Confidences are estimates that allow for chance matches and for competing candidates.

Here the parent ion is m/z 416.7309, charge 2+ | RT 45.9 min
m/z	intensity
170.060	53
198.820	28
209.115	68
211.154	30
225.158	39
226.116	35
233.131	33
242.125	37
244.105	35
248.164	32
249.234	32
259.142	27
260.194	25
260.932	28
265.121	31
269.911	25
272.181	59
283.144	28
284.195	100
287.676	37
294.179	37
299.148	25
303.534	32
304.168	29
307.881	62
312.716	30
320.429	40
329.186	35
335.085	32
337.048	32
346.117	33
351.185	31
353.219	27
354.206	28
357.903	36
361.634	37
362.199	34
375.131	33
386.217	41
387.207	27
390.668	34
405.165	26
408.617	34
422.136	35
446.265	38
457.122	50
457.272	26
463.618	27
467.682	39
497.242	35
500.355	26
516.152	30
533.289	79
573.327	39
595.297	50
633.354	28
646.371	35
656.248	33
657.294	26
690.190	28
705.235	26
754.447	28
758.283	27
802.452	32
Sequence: WLSADLK
Confidence: 70%
Could also be: nothing close
Neutral mass: 831.447 Da
Assigned peaks:
m/z 260.194: y2
m/z 387.207: b3
m/z 446.265: y4
m/z 533.289: y5
m/z 646.371: y6

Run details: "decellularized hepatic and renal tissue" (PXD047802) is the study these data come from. Sample organism: Mus musculus. The study characterizes the extracellular matrix proteome (matrisome) of mouse liver and kidney scaffolds produced by whole-organ perfusion decellularization. Decellularized liver and kidney scaffolds were analyzed by label-free shotgun proteomics to compare tissue-specific matrisome composition. Proteins were proteolysed with trypsin. Spectrometer: impact II.